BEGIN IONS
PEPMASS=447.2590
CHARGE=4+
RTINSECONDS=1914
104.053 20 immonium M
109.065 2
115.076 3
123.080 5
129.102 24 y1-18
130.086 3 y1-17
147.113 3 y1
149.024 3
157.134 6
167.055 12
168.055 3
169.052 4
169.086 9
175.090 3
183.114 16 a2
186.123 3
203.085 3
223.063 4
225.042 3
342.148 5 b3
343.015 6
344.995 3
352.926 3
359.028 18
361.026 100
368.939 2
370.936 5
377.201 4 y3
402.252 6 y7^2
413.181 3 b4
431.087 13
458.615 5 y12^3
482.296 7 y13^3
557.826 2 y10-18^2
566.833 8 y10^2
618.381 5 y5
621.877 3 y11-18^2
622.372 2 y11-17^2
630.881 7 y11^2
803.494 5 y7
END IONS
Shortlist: {"(-17.03)-QVMALKDTIGKLKTEK": "99%"}
Modifications: cyclisation to pyroglutamate on the N-terminus; Calculated mass: 1785.0070 Da; Intensity explained: 37%; From protein: Outer dense fiber protein 2 (ODF2, Q5BJF6); Residues: 224-239; Taxon: Homo sapiens; Neutral mass: 1785.007 Da; Residues the ladder does not order: Q1-M3, D7-I9, G10-K11, L12-K13, T14-E15

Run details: The origin of the sample is Homo sapiens. The proteins were cleaved with trypsin. Ion dissociation was performed by HCD.